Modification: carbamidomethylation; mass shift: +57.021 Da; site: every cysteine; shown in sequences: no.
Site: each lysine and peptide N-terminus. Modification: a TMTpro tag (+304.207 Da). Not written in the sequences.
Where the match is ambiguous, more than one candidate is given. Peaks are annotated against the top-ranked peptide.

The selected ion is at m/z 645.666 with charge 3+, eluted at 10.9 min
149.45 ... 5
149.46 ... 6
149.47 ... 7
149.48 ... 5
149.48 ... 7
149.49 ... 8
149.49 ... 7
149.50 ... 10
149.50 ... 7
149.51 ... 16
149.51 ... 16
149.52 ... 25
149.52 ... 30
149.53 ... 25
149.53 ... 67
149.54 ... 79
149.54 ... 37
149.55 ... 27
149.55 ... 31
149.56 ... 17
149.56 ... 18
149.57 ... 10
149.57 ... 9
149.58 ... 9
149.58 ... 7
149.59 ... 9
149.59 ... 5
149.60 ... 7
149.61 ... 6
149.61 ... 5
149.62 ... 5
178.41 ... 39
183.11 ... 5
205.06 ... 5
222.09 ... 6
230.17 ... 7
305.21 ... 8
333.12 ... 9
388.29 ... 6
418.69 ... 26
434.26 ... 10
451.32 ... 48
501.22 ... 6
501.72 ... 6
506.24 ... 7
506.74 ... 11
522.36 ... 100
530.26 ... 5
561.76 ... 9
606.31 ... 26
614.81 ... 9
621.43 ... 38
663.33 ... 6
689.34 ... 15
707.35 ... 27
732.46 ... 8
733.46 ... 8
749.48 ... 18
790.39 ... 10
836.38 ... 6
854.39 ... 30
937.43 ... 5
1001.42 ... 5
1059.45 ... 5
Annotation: 305.21 [cleaved tag], 333.12 [internal-M(ox)GQ], 434.26 [b(1)], 451.32 [y(1)], 522.36 [y(2)], 606.31 [b(3)], 621.43 [y(3)], 689.34 [b(4)-H2O], 707.35 [b(4)], 732.46 [y(4)-NH3], 749.48 [y(4)], 790.39 [b(5)-CH4SO], 836.38 [b(5)-H2O], 854.39 [b(5)], 937.43 [b(6)-CH4SO], 1001.42 [b(6)]
Hits:
- EGDTM(ox)M(ox)GQQVAK (high, 99%)
Modified residues: oxidation on M5 and oxidation on M6 | Molecular formula: C67[13C]14H137N17[15N]4O28S2 | Bond coverage: 9 of 11 | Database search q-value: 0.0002 | From protein: Prostaglandin reductase 1 (PTGR1, Q14914) | Organism: Homo sapiens | Observed mass: 1933.976 Da | Order not shown by the fragments: G2-D3, G7-Q8

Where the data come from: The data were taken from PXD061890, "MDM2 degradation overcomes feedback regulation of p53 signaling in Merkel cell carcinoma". Source organism: Homo sapiens. Proteins were digested with trypsin. Fragmentation by HCD; spectra measured on Orbitrap Fusion Lumos.